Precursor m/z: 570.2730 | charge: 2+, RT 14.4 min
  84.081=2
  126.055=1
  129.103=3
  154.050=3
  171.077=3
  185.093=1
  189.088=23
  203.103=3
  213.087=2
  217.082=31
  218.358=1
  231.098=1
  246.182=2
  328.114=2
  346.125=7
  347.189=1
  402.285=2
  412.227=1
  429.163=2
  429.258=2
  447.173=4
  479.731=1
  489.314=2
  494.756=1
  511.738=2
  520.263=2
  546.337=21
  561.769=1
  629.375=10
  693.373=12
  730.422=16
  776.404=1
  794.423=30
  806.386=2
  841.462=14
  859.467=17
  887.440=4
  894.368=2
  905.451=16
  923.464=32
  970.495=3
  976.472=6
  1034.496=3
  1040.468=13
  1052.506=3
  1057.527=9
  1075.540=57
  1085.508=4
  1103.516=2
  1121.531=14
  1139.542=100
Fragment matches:
y_2 +KV 246.182
y_3 +R 402.285
y_4 +S 489.314
y_5 +G 546.337
y_6 +M[Oxidation] 693.373
y_6++ 347.189
y_7 +T 794.423
y_8 +E 923.464
y_9 +E 1052.506
b_2 +SE 217.082
b_3 +E 346.125
b_4 +T 447.173
b_8 894.368
b_9++ +K 511.738
y_6-CH4SO 629.375
y_7-CH4SO 730.422
y_7-H2O 776.404
y_8-CH4SO 859.467
y_8-H2O 905.451
y_9-H2O 1034.496
b_3-H2O 328.114
b_4-H2O 429.163
a_2 189.088
prec 1139.542
int(GSRK) 429.258
imm K-NH3 84.081
Top hit: SEETM[Oxidation]GSRKV, very strong, 99%
Modified residues: oxidation on M5 | Molecular formula: C44H78N14O19S | Calculated mass: 1138.5288 Da | Precursor error: +2.3 ppm | Neutral mass: 1138.531 Da | Order taken from the database: none

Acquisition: The sample is from Homo sapiens. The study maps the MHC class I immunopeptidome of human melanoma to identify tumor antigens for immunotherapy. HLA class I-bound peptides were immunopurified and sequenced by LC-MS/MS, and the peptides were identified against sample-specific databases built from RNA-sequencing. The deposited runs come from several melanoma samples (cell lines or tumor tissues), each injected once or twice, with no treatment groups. The sample: extract: MHC class I immunoprecipitated peptides. Note that the peptides were measured with no protease digestion. Data acquired on orbitrap.